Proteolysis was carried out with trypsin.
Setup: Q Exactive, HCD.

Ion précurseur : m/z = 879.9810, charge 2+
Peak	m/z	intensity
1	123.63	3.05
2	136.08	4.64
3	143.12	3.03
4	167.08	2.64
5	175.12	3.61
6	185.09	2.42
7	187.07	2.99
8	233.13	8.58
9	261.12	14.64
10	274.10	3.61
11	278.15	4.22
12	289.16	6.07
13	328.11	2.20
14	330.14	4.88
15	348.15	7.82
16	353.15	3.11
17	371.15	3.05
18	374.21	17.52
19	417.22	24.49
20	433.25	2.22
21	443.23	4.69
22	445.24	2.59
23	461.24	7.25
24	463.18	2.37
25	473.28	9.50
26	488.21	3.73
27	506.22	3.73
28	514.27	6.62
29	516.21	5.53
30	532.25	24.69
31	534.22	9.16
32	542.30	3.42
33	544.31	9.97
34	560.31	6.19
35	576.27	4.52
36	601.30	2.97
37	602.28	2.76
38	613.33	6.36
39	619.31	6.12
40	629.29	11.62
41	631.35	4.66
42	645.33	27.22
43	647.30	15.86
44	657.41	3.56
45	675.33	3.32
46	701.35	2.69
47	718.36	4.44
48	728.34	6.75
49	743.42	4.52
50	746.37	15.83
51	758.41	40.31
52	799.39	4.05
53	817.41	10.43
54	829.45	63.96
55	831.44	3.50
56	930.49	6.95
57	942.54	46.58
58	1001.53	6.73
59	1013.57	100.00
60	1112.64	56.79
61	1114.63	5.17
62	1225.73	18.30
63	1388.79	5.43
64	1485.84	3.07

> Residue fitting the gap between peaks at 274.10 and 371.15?
With a residue mass of 97.05, proline (P) matches the gap of 97.05.

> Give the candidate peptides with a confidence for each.
1) ADSPYLVALALIDQGGR (highly likely)

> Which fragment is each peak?
175.12 → y1 +R
289.16 → y3 +GG
417.22 → y4 +Q
532.25 → y5 +D
645.33 → y6 +I
758.41 → y7 +L
829.45 → y8 +A
942.54 → y9 +L
1013.57 → y10 +A
1112.64 → y11 +V
1225.73 → y12 +L
1388.79 → y13 +Y
1485.84 → y14 +P
743.42 → y14 2+
187.07 → b2 +AD
274.10 → b3 +S
371.15 → b4 +P
534.22 → b5 +Y
647.30 → b6 +L
746.37 → b7 +V
817.41 → b8 +A
930.49 → b9 +L
1001.53 → b10 +A
353.15 → b4-H2O
516.21 → b5-H2O
629.29 → b6-H2O
799.39 → b8-H2O
506.22 → a5
619.31 → a6
167.08 → int. SP-H2O
185.09 → int. SP
233.13 → int. PY-CO
261.12 → int. PY
330.14 → int. SPY-H2O
348.15 → int. SPY
374.21 → int. PYL
461.24 → int. SPYL
473.28 → int. PYLV
544.31 → int. PYLVA
136.08 → Y immonium

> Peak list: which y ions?
y1, y3, y4, y5, y6, y7, y8, y9, y10, y11, y12, y13 and y14.

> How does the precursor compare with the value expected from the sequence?
From the calculated m/z, 879.9729, an error of +9.2 ppm follows.